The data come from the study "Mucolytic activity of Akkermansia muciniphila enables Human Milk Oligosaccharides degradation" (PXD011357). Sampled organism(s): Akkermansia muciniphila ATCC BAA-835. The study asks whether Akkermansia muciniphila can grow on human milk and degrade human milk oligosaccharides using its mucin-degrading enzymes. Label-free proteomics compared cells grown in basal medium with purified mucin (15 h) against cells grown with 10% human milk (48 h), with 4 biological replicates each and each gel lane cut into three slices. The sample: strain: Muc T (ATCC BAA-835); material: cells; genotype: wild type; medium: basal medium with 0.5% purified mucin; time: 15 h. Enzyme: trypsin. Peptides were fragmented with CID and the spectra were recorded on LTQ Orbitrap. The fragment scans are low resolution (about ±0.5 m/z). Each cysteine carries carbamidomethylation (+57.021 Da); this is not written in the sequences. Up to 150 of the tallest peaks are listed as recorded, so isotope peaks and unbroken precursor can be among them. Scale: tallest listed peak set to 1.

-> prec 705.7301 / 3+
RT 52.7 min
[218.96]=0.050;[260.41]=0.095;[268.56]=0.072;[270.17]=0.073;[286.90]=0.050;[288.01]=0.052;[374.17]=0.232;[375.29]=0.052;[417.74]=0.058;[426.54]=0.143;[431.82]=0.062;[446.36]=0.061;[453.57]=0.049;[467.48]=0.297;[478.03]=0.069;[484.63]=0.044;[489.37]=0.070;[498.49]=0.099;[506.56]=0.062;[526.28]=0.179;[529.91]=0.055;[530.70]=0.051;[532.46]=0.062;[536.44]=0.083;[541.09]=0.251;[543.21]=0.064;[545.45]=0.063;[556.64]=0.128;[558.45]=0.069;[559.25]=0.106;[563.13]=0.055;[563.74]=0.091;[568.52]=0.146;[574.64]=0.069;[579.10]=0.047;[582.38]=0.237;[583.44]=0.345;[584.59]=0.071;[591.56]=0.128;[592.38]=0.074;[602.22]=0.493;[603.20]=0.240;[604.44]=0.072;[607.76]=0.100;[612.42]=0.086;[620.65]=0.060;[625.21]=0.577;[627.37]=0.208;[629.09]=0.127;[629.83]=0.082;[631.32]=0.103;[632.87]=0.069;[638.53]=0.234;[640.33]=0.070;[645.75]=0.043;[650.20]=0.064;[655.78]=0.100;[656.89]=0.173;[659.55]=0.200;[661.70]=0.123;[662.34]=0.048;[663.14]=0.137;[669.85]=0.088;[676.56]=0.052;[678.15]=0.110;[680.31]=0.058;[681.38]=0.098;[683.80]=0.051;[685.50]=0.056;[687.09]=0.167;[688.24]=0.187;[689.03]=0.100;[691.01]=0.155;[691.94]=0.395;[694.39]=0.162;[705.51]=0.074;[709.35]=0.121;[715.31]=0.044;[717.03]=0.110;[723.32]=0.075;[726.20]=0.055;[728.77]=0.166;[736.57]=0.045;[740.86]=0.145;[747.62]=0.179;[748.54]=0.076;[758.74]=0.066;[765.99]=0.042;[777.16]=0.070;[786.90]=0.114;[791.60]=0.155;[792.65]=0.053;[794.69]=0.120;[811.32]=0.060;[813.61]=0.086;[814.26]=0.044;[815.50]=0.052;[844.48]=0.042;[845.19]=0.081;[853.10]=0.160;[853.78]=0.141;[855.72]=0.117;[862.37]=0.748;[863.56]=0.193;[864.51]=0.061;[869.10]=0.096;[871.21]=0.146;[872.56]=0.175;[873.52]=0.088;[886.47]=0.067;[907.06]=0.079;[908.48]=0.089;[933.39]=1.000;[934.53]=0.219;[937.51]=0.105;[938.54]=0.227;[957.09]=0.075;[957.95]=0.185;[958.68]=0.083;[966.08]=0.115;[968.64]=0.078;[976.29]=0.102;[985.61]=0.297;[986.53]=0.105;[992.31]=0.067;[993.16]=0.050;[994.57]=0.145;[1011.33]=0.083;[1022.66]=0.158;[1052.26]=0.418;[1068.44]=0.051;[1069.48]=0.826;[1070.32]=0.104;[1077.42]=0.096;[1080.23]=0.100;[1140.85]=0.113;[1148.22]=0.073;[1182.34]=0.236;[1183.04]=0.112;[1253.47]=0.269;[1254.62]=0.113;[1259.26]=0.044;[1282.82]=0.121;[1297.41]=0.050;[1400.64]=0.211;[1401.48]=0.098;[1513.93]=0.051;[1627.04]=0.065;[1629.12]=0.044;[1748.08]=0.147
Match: LEERPIDDTIAFLIDKVK 99%
Share of listed intensity explained: 34% | Protein match: Protein translocase subunit SecA (secA, B2UPV6) | Organism: Akkermansia muciniphila | Precursor neutral mass: 2114.168 Da | Residues the ladder does not order: L1-E3, R4-P5, I6-D8, I14-D15, K16-K18
Fragment annotation:
- y3, 374.17
- y3 iso1, 375.29
- b8^2, 484.63
- b9-18^2, 526.28
- b10^2, 591.56
- y5, 602.22
- y5 iso1, 603.20
- b5, 625.21
- b11^2, 627.37
- b12-18^2, 691.94
- y6, 715.31
- y7-18, 844.48
- y7, 862.37
- y7 iso1, 863.56
- b15^2, 871.21
- y15^2, 872.56
- y8, 933.39
- y8 iso1, 934.53
- b9, 1069.48
- b9 iso1, 1070.32
- b11, 1253.47
- b11 iso1, 1254.62
- b12, 1400.64
- b12 iso1, 1401.48